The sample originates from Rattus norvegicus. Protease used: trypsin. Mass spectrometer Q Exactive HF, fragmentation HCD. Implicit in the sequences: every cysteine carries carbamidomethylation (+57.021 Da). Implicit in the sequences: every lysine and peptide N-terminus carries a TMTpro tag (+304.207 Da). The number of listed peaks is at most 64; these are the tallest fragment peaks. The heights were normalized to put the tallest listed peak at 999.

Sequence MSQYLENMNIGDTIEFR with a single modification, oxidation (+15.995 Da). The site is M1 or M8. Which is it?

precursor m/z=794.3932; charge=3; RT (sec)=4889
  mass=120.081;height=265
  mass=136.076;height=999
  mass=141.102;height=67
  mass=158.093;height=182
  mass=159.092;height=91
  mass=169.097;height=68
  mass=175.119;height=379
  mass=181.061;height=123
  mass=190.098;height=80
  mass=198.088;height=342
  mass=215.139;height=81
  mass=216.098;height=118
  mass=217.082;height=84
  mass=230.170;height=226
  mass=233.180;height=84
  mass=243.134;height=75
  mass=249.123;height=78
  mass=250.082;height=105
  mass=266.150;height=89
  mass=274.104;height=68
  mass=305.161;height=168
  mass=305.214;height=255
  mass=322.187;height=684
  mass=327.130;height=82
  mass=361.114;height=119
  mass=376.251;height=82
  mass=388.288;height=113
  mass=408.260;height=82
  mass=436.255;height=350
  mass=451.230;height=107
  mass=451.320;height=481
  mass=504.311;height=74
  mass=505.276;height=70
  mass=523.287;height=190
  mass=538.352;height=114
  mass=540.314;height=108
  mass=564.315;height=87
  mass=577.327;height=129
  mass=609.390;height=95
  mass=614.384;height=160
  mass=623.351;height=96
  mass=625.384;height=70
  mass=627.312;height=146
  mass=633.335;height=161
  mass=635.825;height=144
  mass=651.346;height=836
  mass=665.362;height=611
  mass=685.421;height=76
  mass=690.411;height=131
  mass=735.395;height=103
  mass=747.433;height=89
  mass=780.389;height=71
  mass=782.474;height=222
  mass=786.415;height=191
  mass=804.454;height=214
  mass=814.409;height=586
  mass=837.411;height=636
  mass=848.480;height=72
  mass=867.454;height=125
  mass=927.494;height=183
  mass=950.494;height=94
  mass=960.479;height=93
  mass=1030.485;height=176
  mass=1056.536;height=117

The modification lies on M8, hence MSQYLENM[+15.9949]NIGDTIEFR. Take b1 at 436.255, b3 at 651.346 and b4 at 814.409: this evidence fits M8 and not M1.

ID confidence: 90%
Ions assigned: y1 = 175.119, y2 = 322.187, y3 = 451.230, y4 = 564.315, y5 = 665.362, y6 = 780.389, y7 = 837.411, y8 = 950.494, b1 = 436.255, b2 = 523.287, b3 = 651.346, b4 = 814.409, b5 = 927.494, b6 = 1056.536, y1-NH3 = 158.093, y2-NH3 = 305.161, b2-H2O = 505.276, b3-H2O = 633.335, a1 = 408.260, a3 = 623.351, a4 = 786.415, int. SQ-H2O = 198.088, int. TI = 215.139, int. SQ = 216.098, int. DT = 217.082, int. LE = 243.134, int. GDT = 274.104, immonium F = 120.081, immonium Y = 136.076, cleaved tag = 305.214